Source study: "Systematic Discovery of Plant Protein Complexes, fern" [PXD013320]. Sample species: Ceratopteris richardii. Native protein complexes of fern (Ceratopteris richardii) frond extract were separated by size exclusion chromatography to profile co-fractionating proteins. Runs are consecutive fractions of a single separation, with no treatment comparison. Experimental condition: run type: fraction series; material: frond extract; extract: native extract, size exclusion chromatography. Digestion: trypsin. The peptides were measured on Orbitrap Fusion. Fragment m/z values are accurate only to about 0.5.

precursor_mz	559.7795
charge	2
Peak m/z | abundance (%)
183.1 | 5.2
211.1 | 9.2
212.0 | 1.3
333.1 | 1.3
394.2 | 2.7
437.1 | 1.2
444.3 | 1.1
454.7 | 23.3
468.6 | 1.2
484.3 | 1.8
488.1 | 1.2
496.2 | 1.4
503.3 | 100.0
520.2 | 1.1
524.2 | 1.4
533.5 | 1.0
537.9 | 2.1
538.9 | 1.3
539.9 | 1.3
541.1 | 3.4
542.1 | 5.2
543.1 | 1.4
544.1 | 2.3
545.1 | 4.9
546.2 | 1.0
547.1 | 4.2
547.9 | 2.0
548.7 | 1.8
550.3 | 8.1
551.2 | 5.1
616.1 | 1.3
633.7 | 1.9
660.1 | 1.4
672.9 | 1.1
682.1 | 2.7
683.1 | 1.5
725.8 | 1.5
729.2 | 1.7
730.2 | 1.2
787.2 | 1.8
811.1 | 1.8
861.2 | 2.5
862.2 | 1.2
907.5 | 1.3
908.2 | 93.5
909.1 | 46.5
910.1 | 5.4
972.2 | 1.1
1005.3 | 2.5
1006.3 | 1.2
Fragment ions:
m/z 682.1: y5
m/z 908.2: y7
m/z 454.7: y7 2+
m/z 1005.3: y8
m/z 503.3: y8 2+
m/z 211.1: b2
m/z 183.1: a2
m/z 550.3: precursor-H2O 2+
m/z 683.1: y5 M+1
m/z 909.1: y7 M+1
m/z 1006.3: y8 M+1
Possible sequences: {"LPPEWYGEK": "confident"}
Mods: none; Theoretical neutral mass: 1117.5444 Da; Precursor error: +0.0 ppm; Cleavages seen: 3 of 8; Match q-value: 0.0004; From protein: monodehydroascorbate reductase (NADH) (KP509_33G027500, A0A8T2QPE0); Precursor neutral mass: 1117.544 Da